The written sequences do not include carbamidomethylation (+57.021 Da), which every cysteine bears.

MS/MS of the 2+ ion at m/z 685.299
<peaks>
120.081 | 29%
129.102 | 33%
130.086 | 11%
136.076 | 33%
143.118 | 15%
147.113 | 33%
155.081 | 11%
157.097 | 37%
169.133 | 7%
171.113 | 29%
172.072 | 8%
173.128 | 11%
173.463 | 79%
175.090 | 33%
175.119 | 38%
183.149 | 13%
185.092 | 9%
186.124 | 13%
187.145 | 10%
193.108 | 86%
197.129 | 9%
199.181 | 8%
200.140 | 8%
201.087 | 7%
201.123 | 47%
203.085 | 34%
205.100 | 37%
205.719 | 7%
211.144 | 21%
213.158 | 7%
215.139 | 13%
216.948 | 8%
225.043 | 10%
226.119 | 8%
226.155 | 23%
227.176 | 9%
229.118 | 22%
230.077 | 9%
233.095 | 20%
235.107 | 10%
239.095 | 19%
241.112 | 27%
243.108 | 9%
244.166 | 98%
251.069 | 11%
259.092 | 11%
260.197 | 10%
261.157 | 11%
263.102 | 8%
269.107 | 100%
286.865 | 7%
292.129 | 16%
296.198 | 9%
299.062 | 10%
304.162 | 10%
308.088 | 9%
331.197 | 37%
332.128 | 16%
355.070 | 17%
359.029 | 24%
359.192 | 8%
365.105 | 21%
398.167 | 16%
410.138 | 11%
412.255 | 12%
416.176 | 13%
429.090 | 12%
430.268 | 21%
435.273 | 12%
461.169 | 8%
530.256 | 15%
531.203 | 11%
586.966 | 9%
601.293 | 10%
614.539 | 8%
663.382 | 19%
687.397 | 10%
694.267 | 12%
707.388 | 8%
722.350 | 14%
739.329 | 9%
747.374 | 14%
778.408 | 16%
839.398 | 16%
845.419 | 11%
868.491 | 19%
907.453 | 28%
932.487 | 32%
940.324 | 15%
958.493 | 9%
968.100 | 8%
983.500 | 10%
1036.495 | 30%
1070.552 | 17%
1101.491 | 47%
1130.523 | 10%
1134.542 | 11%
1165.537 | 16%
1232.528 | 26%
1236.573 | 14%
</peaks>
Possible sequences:
1. HMFDYMDVSPK (confidence 0.99)
PTMs: none | Molecular formula: C61H88N14O18S2 | Explained intensity: 32% | Bonds covered: 9 of 10 | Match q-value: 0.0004 | Observed mass: 1368.583 Da | Order taken from the database: M6-D7
Peak labels: 120.081 (imm. F); 129.102 (y1-H2O); 130.086 (y1-NH3); 136.076 (imm. Y); 147.113 (y1); 226.155 (y2-H2O); 241.112 (a2); 244.166 (y2); 269.107 (b2); 331.197 (y3); 398.167 (b3-H2O); 410.138 (int. DYM); 412.255 (y4-H2O); 416.176 (b3); 430.268 (y4); 531.203 (b4); 694.267 (b5); 839.398 (y7); 940.324 (b7); 1101.491 (y9); 1232.528 (y10)

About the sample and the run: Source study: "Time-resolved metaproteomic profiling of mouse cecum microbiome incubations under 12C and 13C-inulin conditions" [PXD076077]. The enzyme used for digestion was trypsin. Fragmentation by HCD; spectra measured on Orbitrap Fusion.